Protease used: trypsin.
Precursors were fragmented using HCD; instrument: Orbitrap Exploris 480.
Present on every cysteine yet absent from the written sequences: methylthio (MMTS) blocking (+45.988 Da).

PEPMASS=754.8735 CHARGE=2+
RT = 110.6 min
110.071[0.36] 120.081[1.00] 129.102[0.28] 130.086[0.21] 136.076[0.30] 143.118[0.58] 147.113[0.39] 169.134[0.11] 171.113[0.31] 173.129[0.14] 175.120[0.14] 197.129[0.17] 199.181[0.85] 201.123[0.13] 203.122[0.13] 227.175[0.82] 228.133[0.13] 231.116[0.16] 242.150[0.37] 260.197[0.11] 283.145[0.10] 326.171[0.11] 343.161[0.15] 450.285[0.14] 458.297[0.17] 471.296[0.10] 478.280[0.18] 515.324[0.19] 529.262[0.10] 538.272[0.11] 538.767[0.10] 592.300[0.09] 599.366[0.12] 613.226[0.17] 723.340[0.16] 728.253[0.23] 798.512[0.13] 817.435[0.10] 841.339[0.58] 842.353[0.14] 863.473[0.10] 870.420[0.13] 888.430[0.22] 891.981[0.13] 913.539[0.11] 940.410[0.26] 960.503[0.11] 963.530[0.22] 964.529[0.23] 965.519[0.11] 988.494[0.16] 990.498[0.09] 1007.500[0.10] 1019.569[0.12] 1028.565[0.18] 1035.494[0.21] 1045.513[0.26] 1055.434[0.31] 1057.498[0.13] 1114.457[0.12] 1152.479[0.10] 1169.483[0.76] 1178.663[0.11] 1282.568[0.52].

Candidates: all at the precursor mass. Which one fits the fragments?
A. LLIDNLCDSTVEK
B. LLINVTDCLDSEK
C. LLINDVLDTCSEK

(C)
b and y ions with a match: 5 for A, 5 for B and 9 for C.

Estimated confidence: 99%
Peak annotations:
147.113,y1+
613.226,y5+
728.253,y6+
841.339,y7+
940.410,y8+
1055.434,y9+
1169.483,y10+
1282.568,y11+
227.175,b2+
129.102,y1-H2O+
130.086,y1-NH3+
199.181,a2+
343.161,internal IND